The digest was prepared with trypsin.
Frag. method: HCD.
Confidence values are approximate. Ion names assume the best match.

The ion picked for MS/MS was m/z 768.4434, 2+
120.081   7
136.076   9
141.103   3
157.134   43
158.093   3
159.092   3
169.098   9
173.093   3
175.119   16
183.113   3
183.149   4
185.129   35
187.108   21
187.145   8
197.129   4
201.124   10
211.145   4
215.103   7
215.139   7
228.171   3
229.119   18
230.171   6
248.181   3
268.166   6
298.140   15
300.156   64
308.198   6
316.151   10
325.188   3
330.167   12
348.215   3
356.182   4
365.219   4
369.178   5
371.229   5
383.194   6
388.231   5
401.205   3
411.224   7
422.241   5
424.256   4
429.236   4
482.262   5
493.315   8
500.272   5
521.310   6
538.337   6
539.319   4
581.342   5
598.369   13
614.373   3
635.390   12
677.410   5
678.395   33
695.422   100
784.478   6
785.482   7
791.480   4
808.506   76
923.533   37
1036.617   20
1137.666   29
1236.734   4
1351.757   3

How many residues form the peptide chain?
Its length is 15 residues.

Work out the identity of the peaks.
157.134 = a2, 158.093 = y1-NH3, 175.119 = y1, 183.113 = internal-VT-H2O, 183.149 = internal-LP-CO, 185.129 = b2, 187.108 = internal-DV-CO, 187.145 = internal-TI-CO, 197.129 = internal-TI-H2O, 201.124 = internal-VT, 211.145 = internal-LP, 215.103 = internal-DV, 215.139 = internal-TI, 229.119 = internal-LD, 268.166 = internal-PLG, 298.140 = internal-DVT-H2O, 300.156 = b3, 308.198 = internal-LPP, 316.151 = internal-DVT, 325.188 = internal-PLGG, 330.167 = internal-TID, 348.215 = y7^2, 365.219 = internal-PPLG, 388.231 = y4, 422.241 = internal-PPLGG, 424.256 = internal-PLGGV, 429.236 = internal-LDVT, 482.262 = b5-H2O, 500.272 = b5, 521.310 = internal-PPLGGV, 581.342 = y6-NH3, 598.369 = y6, 678.395 = y7-NH3, 695.422 = y7, 791.480 = y8-NH3, 808.506 = y8, 923.533 = y9, 1036.617 = y10, 1137.666 = y11, 1236.734 = y12, 1351.757 = y13

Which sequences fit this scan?
  ALDVTIDLPPLGGVR | near certain, 99%

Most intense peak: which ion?
The annotation at m/z 695.422 is y7, which stands for the last 7 residues (PPLGGVR), charge 1+.

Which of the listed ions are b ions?
b2, b3 and b5.

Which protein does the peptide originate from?
Peroxiredoxin-5 (Prx5, Q960M4), residues 140 to 154.